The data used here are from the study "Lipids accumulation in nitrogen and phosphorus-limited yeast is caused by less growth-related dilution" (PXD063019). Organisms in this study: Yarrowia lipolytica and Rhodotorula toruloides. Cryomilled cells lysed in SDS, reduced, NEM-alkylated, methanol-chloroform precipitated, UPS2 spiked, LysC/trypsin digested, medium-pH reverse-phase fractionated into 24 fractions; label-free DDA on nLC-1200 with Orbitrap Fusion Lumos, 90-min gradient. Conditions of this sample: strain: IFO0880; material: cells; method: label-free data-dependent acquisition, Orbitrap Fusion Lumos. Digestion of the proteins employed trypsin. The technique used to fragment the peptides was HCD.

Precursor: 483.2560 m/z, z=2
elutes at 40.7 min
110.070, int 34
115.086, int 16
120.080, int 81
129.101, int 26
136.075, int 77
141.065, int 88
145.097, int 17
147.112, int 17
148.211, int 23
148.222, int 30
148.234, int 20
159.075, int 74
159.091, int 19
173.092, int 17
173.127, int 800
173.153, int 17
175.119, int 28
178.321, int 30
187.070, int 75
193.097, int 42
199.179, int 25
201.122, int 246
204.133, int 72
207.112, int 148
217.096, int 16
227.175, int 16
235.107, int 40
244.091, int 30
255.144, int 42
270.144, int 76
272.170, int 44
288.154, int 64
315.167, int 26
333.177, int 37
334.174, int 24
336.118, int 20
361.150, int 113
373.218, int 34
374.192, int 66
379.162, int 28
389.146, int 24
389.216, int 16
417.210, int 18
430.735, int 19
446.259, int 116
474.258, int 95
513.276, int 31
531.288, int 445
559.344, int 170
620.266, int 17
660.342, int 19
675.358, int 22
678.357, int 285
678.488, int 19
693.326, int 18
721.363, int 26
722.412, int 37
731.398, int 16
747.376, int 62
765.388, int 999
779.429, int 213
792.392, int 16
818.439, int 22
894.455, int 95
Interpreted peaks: 120.080: immonium F, 141.065: internal GT-H2O, 159.075: internal GT, 173.127: a2, 175.119: y1, 201.122: b2, 207.112: internal SF-CO, 217.096: internal SF-H2O, 235.107: internal SF, 255.144: y2-NH3, 270.144: b3-H2O, 272.170: y2, 288.154: b3, 373.218: y3, 374.192: y7-H2O^2+, 417.210: b4-H2O, 430.735: y8-H2O^2+, 513.276: y5-H2O, 531.288: y5, 660.342: y6-H2O, 678.357: y6, 747.376: y7-H2O, 765.388: y7
Candidate: SLSFGTTPR
Match probability: 99%
Modified residues: none | Formula: C42H68N12O14 | Explained intensity: 68% | Bond coverage: 6 of 8 | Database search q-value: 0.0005 | Observed mass: 964.497 Da | Termini: one end was not made by the enzyme